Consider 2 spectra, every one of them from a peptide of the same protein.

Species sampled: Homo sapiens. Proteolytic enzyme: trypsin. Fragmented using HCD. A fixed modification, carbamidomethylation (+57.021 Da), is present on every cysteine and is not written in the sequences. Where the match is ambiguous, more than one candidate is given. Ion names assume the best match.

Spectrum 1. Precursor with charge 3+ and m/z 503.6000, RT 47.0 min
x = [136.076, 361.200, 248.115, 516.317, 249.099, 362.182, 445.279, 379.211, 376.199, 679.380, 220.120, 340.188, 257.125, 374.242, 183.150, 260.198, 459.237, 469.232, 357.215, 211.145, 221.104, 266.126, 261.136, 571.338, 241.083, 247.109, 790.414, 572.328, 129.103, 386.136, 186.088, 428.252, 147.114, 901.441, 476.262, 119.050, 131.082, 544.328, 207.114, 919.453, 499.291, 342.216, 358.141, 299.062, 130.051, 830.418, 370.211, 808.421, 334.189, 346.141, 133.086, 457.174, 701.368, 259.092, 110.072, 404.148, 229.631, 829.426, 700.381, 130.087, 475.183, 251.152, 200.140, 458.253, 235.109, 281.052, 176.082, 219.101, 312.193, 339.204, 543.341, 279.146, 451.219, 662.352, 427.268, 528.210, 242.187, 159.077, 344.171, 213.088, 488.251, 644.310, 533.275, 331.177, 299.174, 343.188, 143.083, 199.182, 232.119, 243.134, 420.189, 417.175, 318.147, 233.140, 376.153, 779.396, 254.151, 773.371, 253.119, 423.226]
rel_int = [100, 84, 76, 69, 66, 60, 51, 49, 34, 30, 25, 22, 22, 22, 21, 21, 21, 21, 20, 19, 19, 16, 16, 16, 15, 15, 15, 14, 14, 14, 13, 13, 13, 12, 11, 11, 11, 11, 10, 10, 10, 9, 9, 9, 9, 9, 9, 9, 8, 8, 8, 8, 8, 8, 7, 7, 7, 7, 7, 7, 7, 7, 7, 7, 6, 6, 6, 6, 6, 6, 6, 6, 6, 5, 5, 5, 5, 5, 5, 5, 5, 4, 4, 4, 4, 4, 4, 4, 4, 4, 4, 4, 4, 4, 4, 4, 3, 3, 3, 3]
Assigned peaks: y1 147.114 | y2 260.198 | y3 374.242 | y4 445.279 | y5 516.317 | y6 679.380 | y6^2 340.188 | y7 808.421 | y8^2 469.232 | b2 249.099 | b3 362.182 | b4 459.237 | b5 572.328 | b6 701.368 | b7 830.418 | y1-18 129.103 | y1-17 130.087 | y2-18 242.187 | y3-17 357.215 | y4-18 427.268 | y4-17 428.252 | y5-17 499.291 | y6-17 662.352 | y7-18 790.414 | y8-18 919.453 | b3-18 344.171 | a2 221.104 | a3 334.189 | a5 544.328 | AA internal 143.083 | IP-28 internal 183.150 | AN internal 186.088 | YA-28 internal 207.114 | IP internal 211.145 | YA internal 235.109 | EE-18 internal 241.083 | LE internal 243.134 | HI internal 251.152 | AAN internal 257.125 | EE internal 259.092 | ANL internal 299.174 | AANL internal 370.211 | YAAN internal 420.189 | immonium H 110.072 | immonium Y 136.076
Peptide: [Gln->pyro-Glu]-QHIPLEEYAANLK [firm]

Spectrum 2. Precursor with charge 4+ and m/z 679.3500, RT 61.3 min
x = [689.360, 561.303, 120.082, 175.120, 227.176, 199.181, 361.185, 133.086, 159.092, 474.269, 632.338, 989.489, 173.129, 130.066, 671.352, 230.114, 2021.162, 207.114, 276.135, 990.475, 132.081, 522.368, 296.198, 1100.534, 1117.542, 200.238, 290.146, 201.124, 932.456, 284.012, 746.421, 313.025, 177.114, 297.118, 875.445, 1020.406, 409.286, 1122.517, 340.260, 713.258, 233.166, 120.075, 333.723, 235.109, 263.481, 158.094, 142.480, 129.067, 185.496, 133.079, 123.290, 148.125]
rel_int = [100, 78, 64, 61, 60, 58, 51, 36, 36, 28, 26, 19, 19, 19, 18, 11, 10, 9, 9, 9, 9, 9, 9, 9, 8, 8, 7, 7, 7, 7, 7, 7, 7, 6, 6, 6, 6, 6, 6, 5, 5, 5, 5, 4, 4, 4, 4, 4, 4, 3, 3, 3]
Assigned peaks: y1 175.120 | y2 290.146 | y3 361.185 | y4 474.269 | y5 561.303 | y6 632.338 | y7 689.360 | y8 875.445 | y9 932.456 | y10 989.489 | y11 1117.542 | b2 227.176 | b3 340.260 | y1-17 158.094 | y7-18 671.352 | a2 199.181 | GA internal 129.067 | SI-28 internal 173.129 | SI internal 201.124 | FS-28 internal 207.114 | TQ internal 230.114 | FS internal 235.109 | QF internal 276.135 | immonium F 120.082 | immonium W 159.092
Peptide: LLLFGDSITQFSFQQGGWGASLADR [firm]

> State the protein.
Isoamyl acetate-hydrolyzing esterase 1 homolog (IAH1, Q2TAA2).

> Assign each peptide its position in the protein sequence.
LLLFGDSITQFSFQQGGWGASLADR (18-42), QHIPLEEYAANLK (100-112).

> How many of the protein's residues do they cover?
38 of 248 amino acid residues (15%).